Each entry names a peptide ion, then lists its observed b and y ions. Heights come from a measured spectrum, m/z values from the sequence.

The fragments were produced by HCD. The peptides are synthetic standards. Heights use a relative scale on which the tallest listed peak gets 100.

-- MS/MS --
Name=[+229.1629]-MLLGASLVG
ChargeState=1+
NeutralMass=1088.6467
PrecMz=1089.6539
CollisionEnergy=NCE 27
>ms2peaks
(361.2107 18) = b1
(474.2948 32) = b2
(587.3788 53) = b3
(616.3665 2) = y7
(644.4003 24) = b4
(715.4374 53) = b5
(729.4505 3) = y8
(802.4694 53) = b6
(915.5535 71) = b7
(1014.6219 100) = b8

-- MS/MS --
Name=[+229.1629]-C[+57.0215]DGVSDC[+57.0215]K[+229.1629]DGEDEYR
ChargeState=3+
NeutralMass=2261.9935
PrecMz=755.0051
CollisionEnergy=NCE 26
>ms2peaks
(175.1190 11) = y1
(338.1823 58) = y2
(390.2009 5) = b1
(467.2249 33) = y3
(505.2278 31) = b2
(562.2493 1) = b3
(582.2518 8) = y4
(620.8040 1) = y8^2
(661.3177 5) = b4
(690.8362 8) = b8^2
(700.8193 83) = y9^2
(748.3497 100) = b5
(758.3328 2) = y10^2
(768.3159 46) = y6
(776.8604 3) = b10^2
(801.8488 5) = y11^2
(841.3817 18) = b11^2
(851.3830 2) = y12^2
(863.3766 37) = b6
(879.8937 47) = y13^2
(883.3428 3) = y7
(898.8952 59) = b12^2
(937.4072 7) = y14^2
(963.4165 83) = b13^2
(1044.9481 17) = b14^2

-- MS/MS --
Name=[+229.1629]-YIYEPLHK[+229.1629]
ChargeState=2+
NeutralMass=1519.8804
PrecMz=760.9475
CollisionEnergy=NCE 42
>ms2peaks
(376.2757 65) = y1
(393.2336 100) = b1
(506.3176 58) = b2
(513.3347 58) = y2
(626.4187 10) = y3
(669.3809 32) = b3
(723.4715 62) = y4
(798.4235 46) = b4
(852.5141 5) = y5
(895.4763 13) = b5
(1008.5604 9) = b6
(1015.5774 7) = y6
(1128.6615 5) = y7

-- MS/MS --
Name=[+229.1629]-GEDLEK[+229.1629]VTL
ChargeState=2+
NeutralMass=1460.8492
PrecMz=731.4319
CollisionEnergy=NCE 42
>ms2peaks
(233.1496 2) = y2
(287.1917 13) = b1
(416.2343 19) = b2
(531.2612 100) = b3
(565.8265 34) = b6^2
(615.3607 10) = b7^2
(644.3453 18) = b4
(665.8846 5) = b8^2
(689.4759 12) = y4
(773.3879 35) = b5
(818.5185 7) = y5
(931.6025 8) = y6
(1046.6295 5) = y7
(1130.6458 1) = b6
(1175.6721 2) = y8

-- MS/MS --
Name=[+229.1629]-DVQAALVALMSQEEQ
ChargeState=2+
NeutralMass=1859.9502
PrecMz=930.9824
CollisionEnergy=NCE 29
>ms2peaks
(147.0764 27) = y1
(276.1190 16) = y2
(405.1616 9) = y3
(444.2656 6) = b2
(533.2202 9) = y4
(572.3242 15) = b3
(620.2522 15) = y5
(643.3613 15) = b4
(714.3984 42) = b5
(751.2927 16) = y6
(827.4824 80) = b6
(864.3768 7) = y7
(926.5508 100) = b7
(935.4139 7) = y8
(997.5880 84) = b8
(1110.6720 63) = b9
(1241.7125 31) = b10
(1328.7445 8) = b11
(1585.8457 7) = b13

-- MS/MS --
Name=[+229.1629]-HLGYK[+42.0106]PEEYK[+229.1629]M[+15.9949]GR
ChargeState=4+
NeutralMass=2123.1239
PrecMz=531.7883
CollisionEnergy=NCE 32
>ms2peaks
(240.6602 2) = b2^2
(269.1710 6) = b3^2
(350.7026 2) = b4^2
(367.2291 16) = b1
(418.8832 16) = y8^3
(435.7554 21) = b5^2
(450.2522 3) = y5^2
(475.5850 4) = y9^3
(480.3132 6) = b2
(514.7734 7) = y6^2
(537.3347 13) = b3
(579.2947 8) = y7^2
(627.8211 100) = y8^2
(700.3979 11) = b4
(712.8739 5) = y9^2
(794.4056 2) = y10^2
(822.9163 1) = y11^2
(870.5035 4) = b5

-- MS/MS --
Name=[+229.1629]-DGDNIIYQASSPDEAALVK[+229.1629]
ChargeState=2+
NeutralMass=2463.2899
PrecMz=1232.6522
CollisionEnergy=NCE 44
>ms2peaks
(345.1971 21) = b1
(376.2757 35) = y1
(402.2186 7) = b2
(475.3441 17) = y2
(517.2455 89) = b3
(588.4282 9) = y3
(631.2885 100) = b4
(659.4653 5) = y4
(730.5024 3) = y5
(744.3726 46) = b5
(857.4566 25) = b6
(1020.5200 9) = b7
(1071.6248 2) = y8
(1148.5785 4) = b8
(1219.6156 1) = b9

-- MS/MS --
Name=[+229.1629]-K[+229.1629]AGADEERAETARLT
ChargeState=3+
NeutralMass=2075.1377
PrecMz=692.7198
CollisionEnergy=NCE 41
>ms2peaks
(120.0655 16) = y1
(233.1496 14) = y2
(294.2177 16) = b1^2
(329.7362 10) = b2^2
(358.2470 14) = b3^2
(389.2507 7) = y3
(393.7655 9) = b4^2
(451.2790 100) = b5^2
(459.2618 39) = y8^2
(460.2878 19) = y4
(515.8003 26) = b6^2
(523.7831 71) = y9^2
(561.3355 39) = y5
(580.3216 22) = b7^2
(587.4281 34) = b1
(588.3044 70) = y10^2
(645.8179 2) = y11^2
(658.3721 15) = b8^2
(690.3781 14) = y6
(709.8472 5) = y13^2
(715.4867 7) = b3
(758.4120 9) = b10^2
(761.4152 32) = y7
(786.5238 6) = b4
(808.9359 9) = b11^2
(844.4544 17) = b12^2
(901.5507 67) = b5
(917.5163 4) = y8
(922.5049 4) = b13^2
(1030.5934 15) = b6
(1046.5588 2) = y9
(1159.6359 6) = b7
(1175.6014 6) = y10